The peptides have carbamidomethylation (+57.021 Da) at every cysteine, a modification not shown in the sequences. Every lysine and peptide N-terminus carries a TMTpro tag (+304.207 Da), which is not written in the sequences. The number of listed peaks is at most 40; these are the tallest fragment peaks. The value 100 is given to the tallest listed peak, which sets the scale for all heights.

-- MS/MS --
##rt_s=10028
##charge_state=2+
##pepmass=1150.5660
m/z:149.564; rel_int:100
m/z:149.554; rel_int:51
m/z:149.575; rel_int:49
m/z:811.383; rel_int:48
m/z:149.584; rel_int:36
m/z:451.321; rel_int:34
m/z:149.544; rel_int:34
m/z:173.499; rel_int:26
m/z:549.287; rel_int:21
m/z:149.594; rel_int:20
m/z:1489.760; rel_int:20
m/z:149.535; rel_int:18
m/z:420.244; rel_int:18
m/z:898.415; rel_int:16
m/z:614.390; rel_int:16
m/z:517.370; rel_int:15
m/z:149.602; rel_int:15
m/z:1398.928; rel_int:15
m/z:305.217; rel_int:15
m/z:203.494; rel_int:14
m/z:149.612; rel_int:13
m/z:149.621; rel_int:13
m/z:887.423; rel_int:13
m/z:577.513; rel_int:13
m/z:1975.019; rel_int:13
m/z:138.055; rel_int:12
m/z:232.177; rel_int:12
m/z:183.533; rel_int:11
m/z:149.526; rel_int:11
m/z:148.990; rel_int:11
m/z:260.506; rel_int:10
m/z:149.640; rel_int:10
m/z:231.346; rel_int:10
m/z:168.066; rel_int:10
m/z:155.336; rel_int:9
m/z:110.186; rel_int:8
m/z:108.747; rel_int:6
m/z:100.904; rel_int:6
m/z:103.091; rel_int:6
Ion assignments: whole tag = 305.217, b1 = 420.244, y1 = 451.321, b2 = 549.287, y2 = 614.390, b4 = 811.383, b5 = 898.415, y10 = 1489.760
Best hit: DEFDSPEQTEGFYK (0.90)
Molecular formula: C91[13C]14H152N18[15N]4O35
Precursor mass error: +1.4 ppm
Intensity explained: 24%
Neutral mass: 2299.117 Da

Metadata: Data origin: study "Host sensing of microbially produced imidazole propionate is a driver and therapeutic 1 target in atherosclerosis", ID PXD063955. Organism(s): Mus musculus. The peptides come from proteins digested with trypsin. Mass spectrometer: Orbitrap Fusion. Fragmentation method: HCD.